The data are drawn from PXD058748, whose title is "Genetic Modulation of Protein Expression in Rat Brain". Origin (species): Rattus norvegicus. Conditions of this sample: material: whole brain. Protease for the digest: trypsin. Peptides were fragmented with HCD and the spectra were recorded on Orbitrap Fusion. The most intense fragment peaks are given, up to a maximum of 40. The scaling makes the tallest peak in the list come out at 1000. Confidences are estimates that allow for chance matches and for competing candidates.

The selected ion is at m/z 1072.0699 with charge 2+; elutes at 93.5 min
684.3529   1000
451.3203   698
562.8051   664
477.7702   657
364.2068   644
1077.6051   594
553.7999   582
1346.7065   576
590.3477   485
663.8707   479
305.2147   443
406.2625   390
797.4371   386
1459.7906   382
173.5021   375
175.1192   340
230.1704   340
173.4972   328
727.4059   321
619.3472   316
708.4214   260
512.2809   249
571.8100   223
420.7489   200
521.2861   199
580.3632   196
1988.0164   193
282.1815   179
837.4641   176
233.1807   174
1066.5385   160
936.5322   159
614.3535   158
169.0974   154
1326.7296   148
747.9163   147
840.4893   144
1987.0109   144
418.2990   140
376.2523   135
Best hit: (tmtpro)-TYDLPGDFLTQALTQR
How sure: highly likely, 90%
Molecular formula: C90[13C]7H152N22[15N]2O30
Backbone bonds with an ion: 5 of 15
Precursor neutral mass: 2142.125 Da
What each peak is: y_1 = 175.1192, y_9 = 1077.6051, y_12 = 1346.7065, y_13 = 1459.7906, b_1 = 406.2625, b_3 = 684.3529, b_4 = 797.4371, b_7 = 1066.5385, intact tag = 305.2147